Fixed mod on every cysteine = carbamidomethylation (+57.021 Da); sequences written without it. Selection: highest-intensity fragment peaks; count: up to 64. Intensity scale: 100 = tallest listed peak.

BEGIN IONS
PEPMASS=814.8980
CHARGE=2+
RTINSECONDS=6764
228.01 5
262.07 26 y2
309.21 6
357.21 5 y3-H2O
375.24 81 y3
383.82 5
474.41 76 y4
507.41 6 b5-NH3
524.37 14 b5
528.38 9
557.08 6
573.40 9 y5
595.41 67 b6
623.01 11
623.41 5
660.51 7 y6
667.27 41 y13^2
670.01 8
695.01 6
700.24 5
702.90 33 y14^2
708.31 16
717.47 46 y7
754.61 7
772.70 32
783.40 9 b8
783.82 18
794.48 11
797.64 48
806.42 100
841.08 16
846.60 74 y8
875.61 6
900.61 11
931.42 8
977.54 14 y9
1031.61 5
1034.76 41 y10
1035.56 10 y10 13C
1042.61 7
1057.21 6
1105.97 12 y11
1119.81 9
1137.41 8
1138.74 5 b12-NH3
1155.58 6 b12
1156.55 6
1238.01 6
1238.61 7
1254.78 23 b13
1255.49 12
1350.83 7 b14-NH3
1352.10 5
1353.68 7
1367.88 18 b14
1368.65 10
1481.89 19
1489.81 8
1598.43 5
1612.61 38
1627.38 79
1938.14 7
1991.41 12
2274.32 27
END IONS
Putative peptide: [Gln->pyro-Glu]-QIANNAGMEGSVVIDK (prob. 0.99)
Elemental formula: C68H113N19O25S
Calculated monoisotopic mass: 1627.7876 Da
Error: -3.8 ppm
Cleavages seen: 12 of 15
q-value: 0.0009
From protein: Chaperonin GroEL (groL, A0A975BD65)
Taxon: Desulfonema limicola
Precursor neutral mass: 1627.781 Da
Stretches of unproven order: Q1-I2, D15-K16

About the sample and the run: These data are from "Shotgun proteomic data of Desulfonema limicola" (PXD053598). Sample species: Desulfonema limicola str. Jadebusen. The sample: strain: Jadebusen; material: cells; extract: whole-cell urea/thiourea lysate, tryptic in-solution digest (shotgun). Digestion protease: trypsin. The instrument in this experiment was Bruker Daltonics amaZon series. MS2 resolution: low (0.5 m/z tolerance).